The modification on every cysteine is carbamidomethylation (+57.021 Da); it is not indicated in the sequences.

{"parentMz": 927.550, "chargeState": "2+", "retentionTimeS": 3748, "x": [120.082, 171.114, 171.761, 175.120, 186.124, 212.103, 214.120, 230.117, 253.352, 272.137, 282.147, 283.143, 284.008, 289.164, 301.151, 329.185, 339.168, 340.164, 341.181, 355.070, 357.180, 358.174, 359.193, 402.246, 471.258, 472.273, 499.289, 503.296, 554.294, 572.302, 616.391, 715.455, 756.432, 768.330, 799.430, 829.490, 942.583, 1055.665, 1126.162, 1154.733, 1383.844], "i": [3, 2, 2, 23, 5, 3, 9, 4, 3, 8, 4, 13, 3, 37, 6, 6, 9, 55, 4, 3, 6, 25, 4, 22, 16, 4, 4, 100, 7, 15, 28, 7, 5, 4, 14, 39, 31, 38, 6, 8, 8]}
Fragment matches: 175.120 (y1); 289.164 (y2); 402.246 (y3); 503.296 (y4); 715.455 (y6); 829.490 (y7); 942.583 (y8); 1055.665 (y9); 1154.733 (y10); 1383.844 (y12); 214.120 (b2); 301.151 (b3); 358.174 (b4); 471.258 (b5); 572.302 (b6); 799.430 (b8); 272.137 (y2-NH3); 283.143 (b3-H2O); 340.164 (b4-H2O); 554.294 (b6-H2O); 186.124 (a2); 171.114 (int(GL)); 212.103 (int(TQ-H2O)); 230.117 (int(TQ)); 329.185 (int(TQV)); 359.193 (int(SGLT))
What it could be:
1. [Carbamyl]-GLSGLTQVLLNVLTLNR	99%
Cleavages seen: 14 of 16
Protein: Glutathione hydrolase 7 (GGT7, Q9UJ14)
Location: 569-585

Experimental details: The sample derives from Homo sapiens. Cleaved with trypsin. Ion dissociation was performed by HCD.